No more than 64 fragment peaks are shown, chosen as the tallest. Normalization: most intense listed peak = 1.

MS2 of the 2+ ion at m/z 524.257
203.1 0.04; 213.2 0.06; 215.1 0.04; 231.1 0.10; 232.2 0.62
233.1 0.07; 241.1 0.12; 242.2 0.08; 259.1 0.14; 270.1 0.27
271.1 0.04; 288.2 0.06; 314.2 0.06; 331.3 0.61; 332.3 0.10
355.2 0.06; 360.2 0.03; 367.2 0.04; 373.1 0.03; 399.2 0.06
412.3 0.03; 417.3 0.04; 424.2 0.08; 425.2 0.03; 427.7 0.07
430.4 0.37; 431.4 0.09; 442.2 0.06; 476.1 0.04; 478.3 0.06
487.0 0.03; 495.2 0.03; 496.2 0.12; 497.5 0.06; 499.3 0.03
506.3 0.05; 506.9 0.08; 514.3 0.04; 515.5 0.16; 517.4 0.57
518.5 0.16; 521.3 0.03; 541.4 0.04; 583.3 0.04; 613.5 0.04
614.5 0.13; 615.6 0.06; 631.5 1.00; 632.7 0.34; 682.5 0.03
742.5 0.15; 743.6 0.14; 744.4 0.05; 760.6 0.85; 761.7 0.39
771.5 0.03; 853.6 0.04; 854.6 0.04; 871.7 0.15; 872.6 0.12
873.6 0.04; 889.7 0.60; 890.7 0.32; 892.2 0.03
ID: GTEENSVVGR (very strong)
Calculated mass: 1046.4993 Da
Neutral mass: 1046.499 Da
Order taken from the database: G9-R10
Fragment assignments:
215.1: y2-NH3
232.2: y2
259.1: y5++
270.1: b3-H2O
288.2: b3
314.2: y3-NH3
331.3: y3
399.2: b4-H2O
412.3: y4-H2O
417.3: b4
430.4: y4
431.4: y4 isotope
496.2: y9++
499.3: y5-H2O
514.3: b5-NH3
515.5: precursor-H2O++
517.4: y5
518.5: y5 isotope
613.5: y6-H2O
614.5: y6-NH3
615.6: y6-NH3 isotope
631.5: y6
632.7: y6 isotope
742.5: y7-H2O
760.6: y7
761.7: y7 isotope
871.7: y8-H2O
889.7: y8
890.7: y8 isotope

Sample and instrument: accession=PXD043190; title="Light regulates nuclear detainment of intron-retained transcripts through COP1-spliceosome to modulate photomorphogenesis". Species of origin: Arabidopsis thaliana. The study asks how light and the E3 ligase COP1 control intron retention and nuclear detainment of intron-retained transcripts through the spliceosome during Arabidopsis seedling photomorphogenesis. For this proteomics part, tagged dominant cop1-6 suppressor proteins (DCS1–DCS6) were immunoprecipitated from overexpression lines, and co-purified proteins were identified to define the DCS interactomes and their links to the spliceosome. Experimental condition: genotype: DCS4 overexpression (Flag tag); treatment: immunoprecipitation bait DCS4 (Flag tag). Proteins were proteolysed with trypsin. The instrument was Orbitrap Fusion, and the fragmentation method was HCD. The fragment scans are low resolution (about ±0.5 m/z).